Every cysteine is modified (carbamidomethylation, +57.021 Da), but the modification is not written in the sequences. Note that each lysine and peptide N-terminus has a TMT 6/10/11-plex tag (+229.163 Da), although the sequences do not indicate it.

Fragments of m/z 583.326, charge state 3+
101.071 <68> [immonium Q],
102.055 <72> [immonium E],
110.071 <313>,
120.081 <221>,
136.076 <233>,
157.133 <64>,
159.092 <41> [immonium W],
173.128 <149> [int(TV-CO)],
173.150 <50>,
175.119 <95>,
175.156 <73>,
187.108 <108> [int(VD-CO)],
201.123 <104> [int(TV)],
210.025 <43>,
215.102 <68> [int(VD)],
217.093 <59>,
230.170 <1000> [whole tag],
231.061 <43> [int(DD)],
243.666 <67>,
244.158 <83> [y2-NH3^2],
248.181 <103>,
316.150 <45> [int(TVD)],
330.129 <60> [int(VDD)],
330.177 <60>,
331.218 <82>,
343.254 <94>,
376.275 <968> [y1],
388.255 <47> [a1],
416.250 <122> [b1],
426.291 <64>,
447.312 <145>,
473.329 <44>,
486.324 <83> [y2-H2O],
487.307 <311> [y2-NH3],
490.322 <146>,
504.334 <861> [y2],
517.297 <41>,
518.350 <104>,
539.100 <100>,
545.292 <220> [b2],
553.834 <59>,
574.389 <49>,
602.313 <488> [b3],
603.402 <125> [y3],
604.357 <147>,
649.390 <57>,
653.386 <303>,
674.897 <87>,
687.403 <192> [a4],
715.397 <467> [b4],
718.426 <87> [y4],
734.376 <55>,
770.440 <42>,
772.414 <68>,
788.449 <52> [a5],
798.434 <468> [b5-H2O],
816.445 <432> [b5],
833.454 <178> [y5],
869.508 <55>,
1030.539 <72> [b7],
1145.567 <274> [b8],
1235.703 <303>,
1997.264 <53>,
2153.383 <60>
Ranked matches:
1. WEGLTVDDVQK: 99%
Modified residues: only the fixed ones | Formula: C73[13C]8H128N16[15N]2O24 | Theoretical neutral mass: 1746.9558 Da | Cleavages seen: 10 of 10 | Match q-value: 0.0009 | Protein: Succinyl-CoA:3-ketoacid coenzyme A transferase 1, mitochondrial (OXCT1, P55809) | Measured neutral mass: 1746.956 Da | Stretches of unproven order: none

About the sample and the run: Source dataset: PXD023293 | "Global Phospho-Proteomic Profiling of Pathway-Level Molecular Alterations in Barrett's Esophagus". Source organism: Homo sapiens. enzyme=trypsin. Data acquired on Q Exactive HF-X. Fragments with a clear isotope pattern were recalculated as singly charged ions.